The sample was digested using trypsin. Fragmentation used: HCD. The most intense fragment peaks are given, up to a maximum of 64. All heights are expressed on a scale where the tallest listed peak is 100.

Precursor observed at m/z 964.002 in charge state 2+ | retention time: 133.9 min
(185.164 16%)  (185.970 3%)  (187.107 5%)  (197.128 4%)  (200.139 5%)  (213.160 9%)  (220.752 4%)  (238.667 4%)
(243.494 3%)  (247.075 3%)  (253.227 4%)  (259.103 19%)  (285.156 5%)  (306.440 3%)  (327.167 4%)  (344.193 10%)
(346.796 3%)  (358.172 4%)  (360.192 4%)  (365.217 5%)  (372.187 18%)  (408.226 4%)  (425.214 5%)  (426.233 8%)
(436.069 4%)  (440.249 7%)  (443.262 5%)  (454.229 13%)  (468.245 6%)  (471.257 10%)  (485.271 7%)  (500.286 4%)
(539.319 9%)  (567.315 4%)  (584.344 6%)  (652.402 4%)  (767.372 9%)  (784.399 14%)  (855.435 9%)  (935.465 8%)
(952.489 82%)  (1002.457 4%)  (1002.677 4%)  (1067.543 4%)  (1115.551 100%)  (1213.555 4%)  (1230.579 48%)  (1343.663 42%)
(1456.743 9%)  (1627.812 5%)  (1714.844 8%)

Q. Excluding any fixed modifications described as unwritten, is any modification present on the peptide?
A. No reportable modification.

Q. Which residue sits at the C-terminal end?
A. R (arginine).

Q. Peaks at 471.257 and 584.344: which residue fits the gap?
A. Observed 113.087, residue mass 113.084, matched to leucine or isoleucine (L/I).

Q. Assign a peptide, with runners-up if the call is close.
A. LVSGNIIDYPAPVYSYR
P(correct): 99%

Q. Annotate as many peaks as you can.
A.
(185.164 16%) [a2]  (185.970 3%) [unknown]  (187.107 5%) [VS internal]  (197.128 4%) [PV internal]  (200.139 5%) [unknown]  (213.160 9%) [b2]  (220.752 4%) [unknown]  (238.667 4%) [unknown]
(243.494 3%) [unknown]  (247.075 3%) [unknown]  (253.227 4%) [unknown]  (259.103 19%) [SGN internal]  (285.156 5%) [GNI internal]  (306.440 3%) [unknown]  (327.167 4%) [unknown]  (344.193 10%) [unknown]
(346.796 3%) [unknown]  (358.172 4%) [VSGN internal]  (360.192 4%) [PVY internal]  (365.217 5%) [PAPV internal]  (372.187 18%) [SGNI internal]  (408.226 4%) [unknown]  (425.214 5%) [y3]  (426.233 8%) [unknown]
(436.069 4%) [unknown]  (440.249 7%) [unknown]  (443.262 5%) [a5]  (454.229 13%) [b5-17]  (468.245 6%) [unknown]  (471.257 10%) [b5]  (485.271 7%) [unknown]  (500.286 4%) [unknown]
(539.319 9%) [unknown]  (567.315 4%) [b6-17]  (584.344 6%) [b6]  (652.402 4%) [unknown]  (767.372 9%) [y6-17]  (784.399 14%) [y6]  (855.435 9%) [y7]  (935.465 8%) [y8-17]
(952.489 82%) [y8]  (1002.457 4%) [unknown]  (1002.677 4%) [unknown]  (1067.543 4%) [unknown]  (1115.551 100%) [y9]  (1213.555 4%) [y10-17]  (1230.579 48%) [y10]  (1343.663 42%) [y11]
(1456.743 9%) [y12]  (1627.812 5%) [y14]  (1714.844 8%) [y15]

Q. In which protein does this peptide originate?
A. 4-hydroxy-3-methylbut-2-en-1-yl diphosphate synthase (flavodoxin) (ispG, Q8KG23), residues 58 to 74.

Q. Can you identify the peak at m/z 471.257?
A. The annotation at m/z 471.257 is b5, which stands for the first 5 residues (LVSGN), charge 1+.

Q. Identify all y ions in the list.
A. y3, y6, y7, y8, y9, y10, y11, y12, y14 and y15.

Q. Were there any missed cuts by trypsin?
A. No site was missed.